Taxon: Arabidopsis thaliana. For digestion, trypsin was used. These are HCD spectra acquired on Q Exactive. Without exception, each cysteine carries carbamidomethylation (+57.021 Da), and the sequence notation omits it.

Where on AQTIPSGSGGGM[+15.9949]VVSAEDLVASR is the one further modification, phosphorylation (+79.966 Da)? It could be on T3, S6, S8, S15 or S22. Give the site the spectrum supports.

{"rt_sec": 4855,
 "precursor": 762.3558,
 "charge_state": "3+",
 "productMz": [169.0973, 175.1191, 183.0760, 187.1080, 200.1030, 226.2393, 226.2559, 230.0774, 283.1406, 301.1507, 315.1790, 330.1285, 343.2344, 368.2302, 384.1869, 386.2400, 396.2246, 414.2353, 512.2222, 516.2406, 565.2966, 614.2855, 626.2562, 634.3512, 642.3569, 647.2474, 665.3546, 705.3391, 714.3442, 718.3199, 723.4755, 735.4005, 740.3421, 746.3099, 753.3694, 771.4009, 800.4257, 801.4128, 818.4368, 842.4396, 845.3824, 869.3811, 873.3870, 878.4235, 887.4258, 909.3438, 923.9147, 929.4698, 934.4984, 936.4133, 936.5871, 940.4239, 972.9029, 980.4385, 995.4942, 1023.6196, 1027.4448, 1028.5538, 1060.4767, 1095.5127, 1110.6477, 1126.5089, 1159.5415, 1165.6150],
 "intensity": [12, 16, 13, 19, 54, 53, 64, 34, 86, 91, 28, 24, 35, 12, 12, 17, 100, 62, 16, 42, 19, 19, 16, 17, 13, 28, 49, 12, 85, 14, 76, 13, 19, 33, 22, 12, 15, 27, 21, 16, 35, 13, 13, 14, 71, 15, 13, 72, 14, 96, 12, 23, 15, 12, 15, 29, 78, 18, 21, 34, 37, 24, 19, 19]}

There is a fit between y4 at 512.2222 and y7 at 869.3811 and S22, and none between y4 at 512.2222 and y7 at 869.3811 and S15. A fit to y9 at 1027.4448, b12 at 1060.4767 and y10 at 1126.5089 is obtained with S22 and not with S8. Looking at y9 at 1027.4448, b12 at 1060.4767 and y10 at 1126.5089, the match is with S22, not with S6. S22 is the modified position, so the peptide reads AQTIPSGSGGGM[+15.9949]VVSAEDLVAS[+79.9663]R.

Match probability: 99%
Fragment matches:
175.1191  y1
512.2222  y4
869.3811  y7
1027.4448  y9
1126.5089  y10
936.4133  y19++
200.1030  b2
301.1507  b3
414.2353  b4
1060.4767  b12
1159.5415  b13
315.1790  y3-H3PO4
642.3569  y6-H3PO4
771.4009  y7-H3PO4
842.4396  y8-H3PO4
929.4698  y9-H3PO4
887.4258  y19-H3PO4++
183.0760  b2-NH3
283.1406  b3-H2O
396.2246  b4-H2O
386.2400  a4
169.0973  VS-H2O internal
187.1080  VS internal